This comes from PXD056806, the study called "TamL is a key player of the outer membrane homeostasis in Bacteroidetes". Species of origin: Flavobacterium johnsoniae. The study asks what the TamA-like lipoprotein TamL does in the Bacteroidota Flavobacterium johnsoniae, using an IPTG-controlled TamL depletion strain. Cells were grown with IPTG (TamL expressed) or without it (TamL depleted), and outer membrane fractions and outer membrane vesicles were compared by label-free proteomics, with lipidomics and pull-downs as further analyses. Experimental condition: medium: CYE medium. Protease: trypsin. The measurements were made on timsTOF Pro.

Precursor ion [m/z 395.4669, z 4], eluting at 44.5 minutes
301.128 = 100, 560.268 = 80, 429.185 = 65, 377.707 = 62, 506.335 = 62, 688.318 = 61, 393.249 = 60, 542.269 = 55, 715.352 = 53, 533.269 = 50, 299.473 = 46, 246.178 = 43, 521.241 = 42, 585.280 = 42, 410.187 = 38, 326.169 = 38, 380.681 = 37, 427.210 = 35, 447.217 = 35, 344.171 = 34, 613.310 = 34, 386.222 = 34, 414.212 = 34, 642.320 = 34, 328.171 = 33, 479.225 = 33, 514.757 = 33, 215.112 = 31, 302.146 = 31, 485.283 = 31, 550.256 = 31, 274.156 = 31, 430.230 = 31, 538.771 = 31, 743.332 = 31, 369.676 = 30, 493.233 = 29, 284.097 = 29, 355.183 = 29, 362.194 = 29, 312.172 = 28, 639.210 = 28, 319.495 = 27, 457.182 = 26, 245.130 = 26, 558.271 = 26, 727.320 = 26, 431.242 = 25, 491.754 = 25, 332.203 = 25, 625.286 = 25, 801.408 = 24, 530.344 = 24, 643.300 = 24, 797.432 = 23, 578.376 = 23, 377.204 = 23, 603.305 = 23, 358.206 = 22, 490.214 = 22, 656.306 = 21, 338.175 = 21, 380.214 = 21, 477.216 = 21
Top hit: MKYHQINSALFVK
Assignment confidence: 99%
Modifications: none | Chemical formula: C73H115N19O18S | Calculated monoisotopic mass: 1577.8388 Da | Error: -0.2 ppm | Bond coverage: 7 of 12 | Stretches of unproven order: M1-Y3, N7-A9, V12-K13
What each peak is: {"b4": 560.268, "y4": 506.335, "b5": 688.318, "y3": 393.249, "y2": 246.178, "y10+++": 386.222, "b8-NH3++": 493.233, "b6": 801.408}